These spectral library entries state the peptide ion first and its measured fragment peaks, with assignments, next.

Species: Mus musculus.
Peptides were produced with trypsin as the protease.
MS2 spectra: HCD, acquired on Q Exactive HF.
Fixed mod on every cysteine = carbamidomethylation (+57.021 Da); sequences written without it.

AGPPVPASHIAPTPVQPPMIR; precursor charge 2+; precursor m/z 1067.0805
142.365 (8)
175.119 (21) = y1
198.345 (8)
212.138 (13)
226.117 (17) = b3
266.183 (11)
294.180 (14) = int(PPV)
304.980 (46)
323.170 (17) = b4
393.191 (9)
422.238 (34) = b5
506.274 (13)
538.714 (9)
577.304 (17) = int(PASHIA)
613.345 (62) = y5
668.845 (10)
689.290 (11)
814.416 (10) = b9
851.445 (11)
856.469 (18) = y16^2
927.500 (20) = b10
937.528 (9) = y8
988.494 (9)
1003.049 (15) = y19^2
1135.632 (100) = y10
1206.677 (72) = y11
1207.660 (47)
1319.735 (33) = y12
1456.796 (11) = y13
1457.820 (10)
1711.924 (69) = y16
1718.286 (11)
2003.978 (9)
Assignment confidence: very strong, 99%

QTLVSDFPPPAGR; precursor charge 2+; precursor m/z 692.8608
120.081 (68) = F immonium
129.066 (10)
129.102 (100)
130.086 (18)
136.075 (87)
140.070 (11)
141.102 (10)
142.244 (9)
147.112 (47)
158.093 (11) = y1-NH3
159.091 (10)
169.134 (11)
173.128 (78)
175.118 (70) = y1
179.789 (9)
182.779 (8)
183.150 (14)
185.092 (20)
185.164 (17)
186.124 (16)
187.145 (15)
200.138 (9)
201.123 (55)
212.103 (29) = b2-H2O
213.086 (13) = b2-NH3
221.129 (9)
223.588 (11)
223.608 (14)
226.153 (8)
228.134 (9)
230.113 (54) = b2
244.165 (37)
252.109 (17)
260.110 (10)
277.157 (10)
314.204 (14) = int(TLV)
322.185 (14)
325.187 (20) = b3-H2O
369.225 (10)
384.777 (11)
400.229 (16) = y4
433.202 (11)
480.255 (14) = y5-NH3
497.279 (17) = y5
547.254 (12)
558.333 (11)
594.332 (80) = y6
619.280 (10)
628.282 (31)
652.357 (31)
661.316 (12)
670.336 (11)
674.329 (14)
677.316 (9)
683.333 (54)
741.398 (53) = y7
809.414 (11)
855.811 (11)
856.428 (14) = y8
908.461 (10)
943.456 (49) = y9
957.567 (42)
982.453 (9)
1042.527 (19) = y10
Assignment confidence: very strong, 99%

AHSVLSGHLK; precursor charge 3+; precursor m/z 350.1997
120.081 (8)
129.102 (28) = y1-H2O
130.086 (17) = y1-NH3
131.117 (5)
136.075 (19)
136.087 (13)
147.112 (21) = y1
157.133 (6)
158.092 (12)
159.112 (28)
164.081 (4)
166.061 (12)
167.092 (5)
169.133 (6)
170.091 (3)
175.118 (43)
178.133 (4)
181.108 (14) = a2
184.107 (7)
185.164 (5)
187.107 (5)
187.143 (9)
192.076 (16)
195.087 (19)
199.180 (61)
209.103 (46) = b2
223.155 (9)
225.098 (10)
227.174 (9)
242.149 (5)
244.164 (10)
251.149 (12)
255.590 (4)
260.196 (11) = y2
264.108 (12) = int(SGH-H2O)
276.165 (6)
277.163 (5)
278.124 (26) = b3-H2O
282.119 (42) = int(SGH)
296.135 (25) = b3
306.155 (4) = int(HSV-H2O)
308.171 (9) = int(GHL)
311.133 (15)
324.165 (6) = int(HSV)
328.160 (11)
333.118 (4)
334.149 (4)
345.187 (51)
359.239 (6)
367.207 (14) = a4
377.192 (23) = b4-H2O
395.203 (26) = b4
397.255 (7) = y3
416.258 (4)
419.237 (5)
438.205 (4)
454.275 (8) = y4
455.233 (9)
456.219 (17)
473.245 (100)
508.286 (5) = b5
541.308 (24) = y5
586.329 (33)
654.391 (8) = y6
Assignment confidence: very strong, 99%

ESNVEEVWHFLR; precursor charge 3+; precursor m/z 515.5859
120.080 (43) = F immonium
126.055 (38)
127.087 (17)
129.102 (25)
130.065 (23)
130.086 (9)
132.081 (8)
136.075 (47)
141.102 (25)
147.112 (24)
158.093 (6) = y1-NH3
159.078 (9)
159.091 (96) = W immonium
165.054 (8)
169.097 (19)
170.059 (7)
171.075 (39)
173.128 (7)
175.119 (66) = y1
181.060 (21)
182.080 (7)
183.112 (10)
186.123 (36)
187.143 (6)
189.086 (18) = a2
199.071 (47) = b2-H2O
201.123 (58) = int(VE-CO)
202.081 (20) = int(SN)
213.087 (6)
227.066 (7)
228.134 (6)
229.117 (25) = int(VE)
231.096 (18) = int(EE-CO)
238.118 (8)
241.080 (17) = int(EE-H2O)
256.127 (11)
259.091 (43) = int(EE)
271.178 (7) = y2-NH3
272.172 (7)
285.132 (8) = int(HF)
286.667 (37) = y4^2
288.200 (21) = y2
295.102 (29)
299.169 (6)
304.979 (9)
312.153 (9)
313.113 (30) = b3-H2O
324.144 (18) = int(WH)
340.148 (9) = int(VEE-H2O)
349.151 (7)
358.158 (9) = int(VEE)
367.164 (19)
371.191 (9) = y5-NH3^2
379.709 (22) = y5^2
384.186 (9)
415.192 (11) = int(EVW)
435.269 (81) = y3
549.278 (10) = y8-H2O^2
572.329 (100) = y4
671.436 (9)
758.405 (76) = y5
857.481 (33) = y6
986.511 (19) = y7
1115.554 (21) = y8
Assignment confidence: very strong, 99%

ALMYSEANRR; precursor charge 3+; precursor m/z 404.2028
120.081 (9)
127.086 (6)
129.102 (16)
130.086 (8)
136.075 (53) = Y immonium
147.113 (8)
157.109 (3) = y1-H2O
157.133 (100) = a2
158.092 (10) = y1-NH3
169.133 (19)
175.091 (3)
175.118 (53) = y1
183.112 (6)
185.128 (23) = b2
189.086 (9) = int(SE-CO)
195.087 (3)
212.102 (6)
217.080 (3) = int(SE)
217.136 (12)
222.094 (22)
222.683 (3)
223.107 (8) = int(YS-CO)
251.101 (5) = int(YS)
258.653 (18) = y4^2
267.115 (59) = int(MY-CO)
290.160 (7)
295.110 (8) = int(MY)
308.170 (8)
323.174 (3) = y5^2
355.178 (15)
366.690 (25) = y6^2
398.172 (3)
406.204 (7)
428.232 (6) = y3-NH3
439.212 (5) = y7-H2O^2
439.714 (5) = y7-H2O^2 M+1
448.221 (68) = y7^2
464.174 (5)
477.185 (3)
498.255 (6)
499.271 (17) = y4-NH3
504.738 (6) = y8-H2O^2
513.742 (95) = y8^2
516.294 (6) = y4
519.215 (5)
528.218 (9)
530.268 (3)
558.263 (9)
570.286 (9) = y9^2
576.270 (10)
612.295 (15)
628.312 (14) = y5-NH3
672.339 (9)
690.348 (7)
693.397 (7)
709.353 (8)
715.346 (42) = y6-NH3
721.322 (3)
732.370 (13) = y6
739.332 (6)
835.402 (3)
870.375 (9)
878.411 (12) = y7-NH3
895.431 (3) = y7
Assignment confidence: very strong, 99%